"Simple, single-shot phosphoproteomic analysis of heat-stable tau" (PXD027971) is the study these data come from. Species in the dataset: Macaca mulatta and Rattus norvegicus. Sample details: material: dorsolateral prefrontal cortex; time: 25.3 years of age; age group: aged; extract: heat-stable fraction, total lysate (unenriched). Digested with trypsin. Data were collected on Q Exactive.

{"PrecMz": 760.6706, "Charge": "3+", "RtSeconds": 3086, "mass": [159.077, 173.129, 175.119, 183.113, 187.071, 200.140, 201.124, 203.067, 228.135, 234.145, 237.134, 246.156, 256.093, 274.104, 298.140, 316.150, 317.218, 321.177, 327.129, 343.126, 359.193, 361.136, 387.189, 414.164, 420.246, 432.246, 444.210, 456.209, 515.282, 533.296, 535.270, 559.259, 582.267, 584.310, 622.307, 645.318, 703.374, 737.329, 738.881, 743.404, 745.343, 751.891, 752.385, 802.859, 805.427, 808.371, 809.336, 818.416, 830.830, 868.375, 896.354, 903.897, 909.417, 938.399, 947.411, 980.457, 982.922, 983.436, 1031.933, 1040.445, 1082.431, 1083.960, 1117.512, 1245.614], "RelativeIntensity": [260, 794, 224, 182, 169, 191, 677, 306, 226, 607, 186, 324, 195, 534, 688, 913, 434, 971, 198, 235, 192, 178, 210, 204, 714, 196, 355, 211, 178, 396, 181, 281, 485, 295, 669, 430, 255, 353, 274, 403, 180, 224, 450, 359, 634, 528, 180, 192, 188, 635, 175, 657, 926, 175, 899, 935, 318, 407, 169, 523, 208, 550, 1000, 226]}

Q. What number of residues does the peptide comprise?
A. Residues: 22.

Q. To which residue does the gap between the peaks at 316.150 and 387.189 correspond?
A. That is a gap of 71.039, so it matches alanine (A) (residue mass 71.037).

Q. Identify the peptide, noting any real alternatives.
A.
1. LSDASAMDEDKHATADSDVSSK - 0.99

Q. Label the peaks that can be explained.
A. int(AS) = 159.077 | a2 = 173.129 | b2-H2O = 183.113 | int(DA) = 187.071 | b2 = 201.124 | int(SD) = 203.067 | y2 = 234.145 | int(SDA-H2O) = 256.093 | int(SDA) = 274.104 | b3-H2O = 298.140 | b3 = 316.150 | y3 = 321.177 | a4 = 359.193 | int(SDAS) = 361.136 | b4 = 387.189 | y4 = 420.246 | b5-H2O = 456.209 | y5 = 535.270 | y11²⁺ = 559.259 | y6 = 622.307 | y7 = 737.329 | y14²⁺ = 745.343 | y15²⁺ = 802.859 | y8 = 808.371 | y16²⁺ = 868.375 | y17²⁺ = 903.897 | y9 = 909.417 | y18-H2O²⁺ = 938.399 | y18²⁺ = 947.411 | y10 = 980.457 | y19²⁺ = 982.922 | y20-NH3²⁺ = 1031.933 | y20²⁺ = 1040.445 | y21²⁺ = 1083.960 | y11 = 1117.512 | y12 = 1245.614

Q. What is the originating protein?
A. BTB/POZ domain-containing protein 8 (C1H1orf146, A0A5F8A6B3, Macaca mulatta), residues 1350 to 1371; the same sequence is also encoded elsewhere (other genes: 2).